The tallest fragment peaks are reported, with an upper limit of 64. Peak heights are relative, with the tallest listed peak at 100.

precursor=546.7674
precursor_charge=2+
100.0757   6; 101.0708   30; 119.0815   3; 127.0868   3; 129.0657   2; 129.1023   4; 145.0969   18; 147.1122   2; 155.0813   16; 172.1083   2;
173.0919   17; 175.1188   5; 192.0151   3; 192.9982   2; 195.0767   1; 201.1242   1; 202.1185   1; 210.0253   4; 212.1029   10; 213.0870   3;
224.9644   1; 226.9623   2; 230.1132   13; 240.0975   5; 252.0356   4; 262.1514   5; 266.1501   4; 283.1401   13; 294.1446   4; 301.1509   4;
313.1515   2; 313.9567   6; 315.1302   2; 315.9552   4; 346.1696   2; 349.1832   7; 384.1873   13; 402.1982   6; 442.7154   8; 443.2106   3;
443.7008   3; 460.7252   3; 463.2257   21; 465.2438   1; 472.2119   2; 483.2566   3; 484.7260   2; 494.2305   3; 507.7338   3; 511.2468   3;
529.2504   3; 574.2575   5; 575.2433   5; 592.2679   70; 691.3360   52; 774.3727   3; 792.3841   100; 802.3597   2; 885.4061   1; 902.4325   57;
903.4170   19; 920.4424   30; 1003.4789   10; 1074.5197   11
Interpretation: ATQTVENSSR
Certainty: near certain, 99%
Modifications: none
Chemical formula: C42H73N15O19
Theoretical neutral mass: 1091.5207 Da
Precursor mass error: -0.4 ppm
Precursor neutral mass: 1091.520 Da
Annotation:
mz,ion
175.1188,y1 +R
262.1514,y2 +S
349.1832,y3 +S
463.2257,y4 +N
592.2679,y5 +E
691.3360,y6 +V
346.1696,y6++
792.3841,y7 +T
920.4424,y8 +Q
460.7252,y8++
511.2468,y9++ +T
173.0919,b2 +AT
301.1509,b3 +Q
402.1982,b4 +T
574.2575,y5-H2O
575.2433,y5-NH3
774.3727,y7-H2O
902.4325,y8-H2O
903.4170,y8-NH3
1003.4789,y9-H2O
155.0813,b2-H2O
283.1401,b3-H2O
384.1873,b4-H2O
483.2566,b5-H2O
145.0969,a2
201.1242,internal-TV
202.1185,internal-TQ-CO
212.1029,internal-TQ-H2O
230.1132,internal-TQ
101.0708,Q immonium

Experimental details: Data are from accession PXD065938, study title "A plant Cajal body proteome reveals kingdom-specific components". The sample comes from Nicotiana benthamiana. Experimental condition: material: leaf nuclear fractions and isolated Cajal bodies; extract: fluorescence-activated sorted nuclei and particles, crosslink reversed; method: label-free, Orbitrap Exploris 480, top20 HCD; pooled peak list. Proteins were subjected to digestion with trypsin. Note that fragments of known charge are reported as if singly charged.